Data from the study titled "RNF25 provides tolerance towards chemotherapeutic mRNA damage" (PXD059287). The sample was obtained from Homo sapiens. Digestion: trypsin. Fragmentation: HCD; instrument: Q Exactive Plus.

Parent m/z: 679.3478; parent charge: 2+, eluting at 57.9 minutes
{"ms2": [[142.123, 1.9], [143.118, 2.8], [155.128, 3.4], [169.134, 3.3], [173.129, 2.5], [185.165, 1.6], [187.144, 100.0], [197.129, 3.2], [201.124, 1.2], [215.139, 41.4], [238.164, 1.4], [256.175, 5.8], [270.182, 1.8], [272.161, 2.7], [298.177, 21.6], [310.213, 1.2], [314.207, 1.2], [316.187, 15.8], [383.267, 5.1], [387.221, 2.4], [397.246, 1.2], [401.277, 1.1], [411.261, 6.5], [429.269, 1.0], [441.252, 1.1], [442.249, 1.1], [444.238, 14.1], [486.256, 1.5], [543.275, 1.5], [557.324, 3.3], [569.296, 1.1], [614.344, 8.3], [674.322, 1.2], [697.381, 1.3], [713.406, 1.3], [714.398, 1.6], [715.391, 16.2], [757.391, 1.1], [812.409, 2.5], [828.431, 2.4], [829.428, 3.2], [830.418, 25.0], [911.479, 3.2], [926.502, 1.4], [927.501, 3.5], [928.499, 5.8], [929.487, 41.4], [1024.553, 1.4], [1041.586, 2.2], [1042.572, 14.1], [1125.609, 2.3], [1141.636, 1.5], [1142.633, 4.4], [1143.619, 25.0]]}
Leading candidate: ESLLSGIPEEQR (low) / GSNKGFEATYRK (very low)
Measured neutral mass: 1356.681 Da
Assignments (top candidate): 569.296 b6-H2O, 828.431 y7, 1141.636 y10